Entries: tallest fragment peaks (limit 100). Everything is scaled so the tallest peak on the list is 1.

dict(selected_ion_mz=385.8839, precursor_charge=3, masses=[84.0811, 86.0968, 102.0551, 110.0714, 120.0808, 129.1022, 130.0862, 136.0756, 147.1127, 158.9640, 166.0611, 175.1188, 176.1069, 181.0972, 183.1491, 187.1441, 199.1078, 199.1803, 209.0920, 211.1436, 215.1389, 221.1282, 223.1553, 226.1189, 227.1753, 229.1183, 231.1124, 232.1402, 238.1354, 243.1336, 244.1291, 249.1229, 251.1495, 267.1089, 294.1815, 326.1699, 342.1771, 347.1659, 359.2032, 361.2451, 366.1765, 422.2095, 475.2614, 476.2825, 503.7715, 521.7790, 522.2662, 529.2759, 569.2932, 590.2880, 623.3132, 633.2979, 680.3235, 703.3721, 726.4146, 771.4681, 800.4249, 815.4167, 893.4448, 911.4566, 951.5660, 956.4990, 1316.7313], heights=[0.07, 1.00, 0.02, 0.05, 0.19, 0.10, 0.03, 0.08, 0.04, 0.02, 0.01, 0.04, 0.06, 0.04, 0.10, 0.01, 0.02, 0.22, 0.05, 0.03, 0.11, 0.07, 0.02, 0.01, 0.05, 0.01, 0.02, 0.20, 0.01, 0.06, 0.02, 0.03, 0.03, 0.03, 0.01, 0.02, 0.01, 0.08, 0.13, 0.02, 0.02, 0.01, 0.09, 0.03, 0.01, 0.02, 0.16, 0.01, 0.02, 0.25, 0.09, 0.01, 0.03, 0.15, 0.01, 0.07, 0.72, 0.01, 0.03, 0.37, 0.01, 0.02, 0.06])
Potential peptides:
* LLEPIDKDGR (99%)
Molecular formula: C50H86N14O17; Theoretical neutral mass: 1154.6295 Da; Precursor mass error: +0.3 ppm; Matched intensity: 68%; From protein: Putative subtilase family protein (NCAV_0189, A0A2K5AP55)
Fragment ions: 84.0811 (immonium K-NH3) | 86.0968 (immonium L/I) | 102.0551 (immonium E) | 175.1188 (y1) | 183.1491 (internal-PI-CO) | 199.1803 (a2) | 211.1436 (internal-PI) | 215.1389 (internal-LE-CO) | 227.1753 (b2) | 229.1183 (internal-ID) | 232.1402 (y2) | 238.1354 (y4++) | 243.1336 (internal-LE) | 244.1291 (internal-DK) | 326.1699 (internal-PID) | 347.1659 (y3) | 475.2614 (y4) | 521.7790 (y9++) | 569.2932 (internal-PIDKD) | 590.2880 (y5) | 703.3721 (y6) | 800.4249 (y7) | 911.4566 (y8-H2O)

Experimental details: Sample from Candidatus Nitrosocaldus cavascurensis. Conditions of this sample: material: cell membrane fraction; medium: freshwater medium with 1 mM ammonium chloride and 1 mM pyruvate; setting: bioreactor batch culture at 68 °C, pH 7.0; extract: n-dodecyl-beta-D-maltoside solubilized membrane proteins, blue-native PAGE gel bands. For digestion, trypsin was used. Acquisition was done on Q Exactive HF. Note that fragments of known charge are reported as if singly charged.